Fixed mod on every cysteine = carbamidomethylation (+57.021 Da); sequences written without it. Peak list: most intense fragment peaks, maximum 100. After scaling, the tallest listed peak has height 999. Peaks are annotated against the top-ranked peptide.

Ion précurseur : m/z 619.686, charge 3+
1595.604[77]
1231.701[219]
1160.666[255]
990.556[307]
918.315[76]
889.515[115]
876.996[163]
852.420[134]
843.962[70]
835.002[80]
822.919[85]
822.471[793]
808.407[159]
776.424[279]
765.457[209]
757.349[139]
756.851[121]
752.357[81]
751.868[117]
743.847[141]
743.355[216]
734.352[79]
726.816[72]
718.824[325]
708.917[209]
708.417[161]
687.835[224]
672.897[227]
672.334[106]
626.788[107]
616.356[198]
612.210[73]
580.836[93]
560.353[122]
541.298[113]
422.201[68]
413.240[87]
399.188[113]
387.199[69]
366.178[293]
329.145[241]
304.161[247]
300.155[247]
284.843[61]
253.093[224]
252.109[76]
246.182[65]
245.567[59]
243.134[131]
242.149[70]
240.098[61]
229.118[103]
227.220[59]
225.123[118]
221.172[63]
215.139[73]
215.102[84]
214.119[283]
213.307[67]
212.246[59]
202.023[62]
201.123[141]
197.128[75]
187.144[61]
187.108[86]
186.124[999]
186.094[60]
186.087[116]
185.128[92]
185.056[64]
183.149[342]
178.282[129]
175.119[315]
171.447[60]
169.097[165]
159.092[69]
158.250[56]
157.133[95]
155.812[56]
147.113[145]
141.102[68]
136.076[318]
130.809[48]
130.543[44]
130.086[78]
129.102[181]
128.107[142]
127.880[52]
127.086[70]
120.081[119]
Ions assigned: 129.10 y1-18; 130.09 y1-17; 147.11 y1; 186.12 a2; 214.12 b2; 242.15 internal LAG; 300.16 internal DLA; 329.15 b3; 413.24 internal DLAL; 560.35 y4; 580.84 y10^2; 616.36 y11^2; 672.90 y12^2; 708.42 y13^2; 708.92 y13^2 iso1; 776.42 y6; 822.47 y15^2; 889.52 y7; 990.56 y8; 1160.67 y10; 1231.70 y11
Putative IDs:
1) NVDLALAGITITDERKK: near certain, 99%
Elemental formula: C80H141N23O27
Calculated mass: 1856.0367 Da
Explained intensity: 40%
Backbone bonds with an ion: 11 of 16
Source protein: Glutamine-binding periplasmic protein (glnH, P0AEQ5)
Location: 83-99
Species: Escherichia coli
Precursor neutral mass: 1856.036 Da
Residues whose order the peaks leave open: N1-V2, G8-I9, T12-D13, E14-K16

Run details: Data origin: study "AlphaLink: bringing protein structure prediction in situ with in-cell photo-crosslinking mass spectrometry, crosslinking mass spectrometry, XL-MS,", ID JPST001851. This one is from Escherichia coli. Recorded for this sample: run type: fraction series; strain: K12; material: cells; treatment: photo-leucine labelling and in-cell UV crosslinking; dose: 0.75 mM photo-leucine; time: 22 h growth; medium: M9 minimal medium with 0.2% glucose; extract: membrane fraction, crosslinked peptides enriched by SCX and SEC; fraction: SCX20_SEC10. Cleavage enzyme: trypsin. MS instrument: Orbitrap Fusion Lumos.